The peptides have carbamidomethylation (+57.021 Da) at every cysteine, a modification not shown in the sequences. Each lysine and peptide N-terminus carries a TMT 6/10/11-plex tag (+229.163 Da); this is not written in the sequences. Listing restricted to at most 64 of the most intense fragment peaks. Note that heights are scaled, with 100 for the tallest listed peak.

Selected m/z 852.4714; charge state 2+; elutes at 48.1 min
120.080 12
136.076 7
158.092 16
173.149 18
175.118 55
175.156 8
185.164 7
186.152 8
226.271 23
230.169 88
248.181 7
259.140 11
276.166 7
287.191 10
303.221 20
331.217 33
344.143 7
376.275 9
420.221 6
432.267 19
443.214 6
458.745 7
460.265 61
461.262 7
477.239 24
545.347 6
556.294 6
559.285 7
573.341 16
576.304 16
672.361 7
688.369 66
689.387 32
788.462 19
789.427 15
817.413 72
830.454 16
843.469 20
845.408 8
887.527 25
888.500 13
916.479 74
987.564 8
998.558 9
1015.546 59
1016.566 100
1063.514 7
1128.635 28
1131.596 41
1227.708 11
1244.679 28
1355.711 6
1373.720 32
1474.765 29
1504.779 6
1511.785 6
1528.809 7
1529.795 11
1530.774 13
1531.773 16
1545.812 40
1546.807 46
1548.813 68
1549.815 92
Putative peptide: TEIDEVVLVGGSTR - 99%
Theoretical neutral mass: 1702.9304 Da
From protein: Heat shock 70 kDa protein 13 (HSPA13, P48723)
What each peak is: 158.092 -> y1-NH3 | 175.118 -> y1 | 230.169 -> tag ion | 259.140 -> y2-NH3 | 276.166 -> y2 | 303.221 -> a1 | 331.217 -> b1 | 344.143 -> DEV internal | 420.221 -> y4 | 432.267 -> a2 | 443.214 -> DEVV internal | 460.265 -> b2 | 477.239 -> y5 | 545.347 -> a3 | 559.285 -> y6-NH3 | 573.341 -> b3 | 576.304 -> y6 | 672.361 -> y7-NH3 | 688.369 -> b4 | 689.387 -> y7 | 788.462 -> y8 | 817.413 -> b5 | 843.469 -> p-H2O^2 | 887.527 -> y9 | 916.479 -> b6 | 998.558 -> y10-H2O | 1015.546 -> b7 | 1016.566 -> y10 | 1128.635 -> b8 | 1131.596 -> y11 | 1227.708 -> b9 | 1244.679 -> y12 | 1355.711 -> y13-H2O | 1373.720 -> y13

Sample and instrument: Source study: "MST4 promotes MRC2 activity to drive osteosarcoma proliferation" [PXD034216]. The sample under study is from Homo sapiens. Experimental condition: strain: SaOS-2; material: osteosarcoma cells; tmt mix: MST4 overexpression and empty vector control, three replicates each. Proteins were cut into peptides with trypsin. The instrument was Orbitrap Fusion, and the fragmentation method was HCD.